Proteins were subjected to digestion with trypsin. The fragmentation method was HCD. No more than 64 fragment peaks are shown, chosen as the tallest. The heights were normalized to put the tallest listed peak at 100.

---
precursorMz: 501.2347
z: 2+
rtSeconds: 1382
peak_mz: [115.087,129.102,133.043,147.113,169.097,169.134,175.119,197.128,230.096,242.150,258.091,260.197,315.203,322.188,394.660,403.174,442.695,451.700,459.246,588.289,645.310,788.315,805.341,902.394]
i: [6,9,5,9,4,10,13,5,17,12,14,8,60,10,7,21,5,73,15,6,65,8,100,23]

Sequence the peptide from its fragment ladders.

For the precursor at m/z 501.2347 in charge state 2+, the neutral mass is 1000.455 Da.

y ions, from the C-terminus, starting at water plus a proton (19.018):
y1 175.119: +156.101 = R
y2 322.188: +147.069 = F
y3 459.246: +137.058 = H
y4 588.289: +129.043 = E
y5 645.310: +57.021 = G
y6 805.341: +160.031 = C(+57.02)
y7 902.394: +97.053 = P
Delta (MH+ - last y): 99.07 = V

For the matched peptide, VPC[+57.0215]GEHFR, the calculated mass is 1000.455 Da.

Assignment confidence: 99%
Annotated peaks:
y1 +R 175.119
y2 +F 322.188
y3 +H 459.246
y4 +E 588.289
y5 +G 645.310
y6 +C[+57.0215] 805.341
y6++ 403.174
y7 +P 902.394
y7++ 451.700
b2 +VP 197.128
y6-NH3 788.315
y6-NH3++ 394.660
y7-H2O++ 442.695
a2 169.134
internal-PC[+57.0215]-CO 230.096
internal-PC[+57.0215] 258.091
immonium C(cam) 133.043